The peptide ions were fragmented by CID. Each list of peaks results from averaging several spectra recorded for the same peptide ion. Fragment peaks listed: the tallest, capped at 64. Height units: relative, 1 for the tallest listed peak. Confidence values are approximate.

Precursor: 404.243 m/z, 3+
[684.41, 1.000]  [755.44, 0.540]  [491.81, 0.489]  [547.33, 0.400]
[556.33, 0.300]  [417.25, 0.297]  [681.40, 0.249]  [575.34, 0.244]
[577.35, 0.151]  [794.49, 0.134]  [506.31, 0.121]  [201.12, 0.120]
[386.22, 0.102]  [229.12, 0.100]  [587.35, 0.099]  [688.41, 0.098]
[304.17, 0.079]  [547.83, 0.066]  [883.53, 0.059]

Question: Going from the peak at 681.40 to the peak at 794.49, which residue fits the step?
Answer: Gap of 113.09 observed, consistent with residue mass 113.08 for leucine or isoleucine (L/I).

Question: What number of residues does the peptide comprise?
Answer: It has 11 residues.

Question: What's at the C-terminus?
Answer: R, arginine.

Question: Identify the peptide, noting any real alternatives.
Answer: VEVKAPGIIER (very strong)

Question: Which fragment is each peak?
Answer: [(201.12, "a2"), (229.12, "b2"), (304.17, "y2"), (417.25, "y3"), (491.81, "y9^2"), (547.33, "y10-H2O^2"), (547.83, "y10-H2O^2 isotope"), (556.33, "y10^2"), (587.35, "y5"), (681.40, "b7"), (684.41, "y6"), (755.44, "y7"), (794.49, "b8"), (883.53, "y8")]

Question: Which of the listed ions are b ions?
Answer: b2, b7 and b8.

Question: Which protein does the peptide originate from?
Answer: ATP synthase subunit alpha, mitochondrial (ATPA, P05494), residues 131 to 141.